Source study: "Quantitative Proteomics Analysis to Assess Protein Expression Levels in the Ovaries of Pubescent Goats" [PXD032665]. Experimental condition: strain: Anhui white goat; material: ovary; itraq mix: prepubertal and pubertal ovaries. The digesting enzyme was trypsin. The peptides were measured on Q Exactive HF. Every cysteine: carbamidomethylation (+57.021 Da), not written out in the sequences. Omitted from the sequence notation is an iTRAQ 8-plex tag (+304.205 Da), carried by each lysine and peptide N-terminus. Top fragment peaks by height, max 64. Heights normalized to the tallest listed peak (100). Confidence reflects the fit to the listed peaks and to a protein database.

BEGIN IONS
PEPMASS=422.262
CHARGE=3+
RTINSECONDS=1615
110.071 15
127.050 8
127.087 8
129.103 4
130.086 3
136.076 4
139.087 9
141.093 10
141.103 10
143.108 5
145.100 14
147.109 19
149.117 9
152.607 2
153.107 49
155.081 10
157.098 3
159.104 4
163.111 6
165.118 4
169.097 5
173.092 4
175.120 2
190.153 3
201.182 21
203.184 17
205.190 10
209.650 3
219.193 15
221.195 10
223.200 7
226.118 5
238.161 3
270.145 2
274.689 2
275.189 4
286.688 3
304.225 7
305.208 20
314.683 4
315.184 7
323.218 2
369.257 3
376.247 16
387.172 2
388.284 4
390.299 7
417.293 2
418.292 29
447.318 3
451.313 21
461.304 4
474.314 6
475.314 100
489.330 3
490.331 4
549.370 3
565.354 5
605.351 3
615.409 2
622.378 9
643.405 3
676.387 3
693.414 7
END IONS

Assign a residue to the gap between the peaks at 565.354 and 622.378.
Taking the difference yields 57.024, in agreement with glycine (G), residue mass 57.021.

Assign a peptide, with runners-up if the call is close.
LGPAGNK (prob. 99%)

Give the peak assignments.
internal-GPA	226.12
cleaved tag	305.21
a1	390.30
b1	418.29
a2	447.32
y1	451.31
b2	475.31
y2	565.35
y3-NH3	605.35
a4	615.41
y3	622.38
b4	643.41
y4-NH3	676.39
y4	693.41

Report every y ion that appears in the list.
y1, y2, y3 and y4.

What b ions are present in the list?
b1, b2 and b4.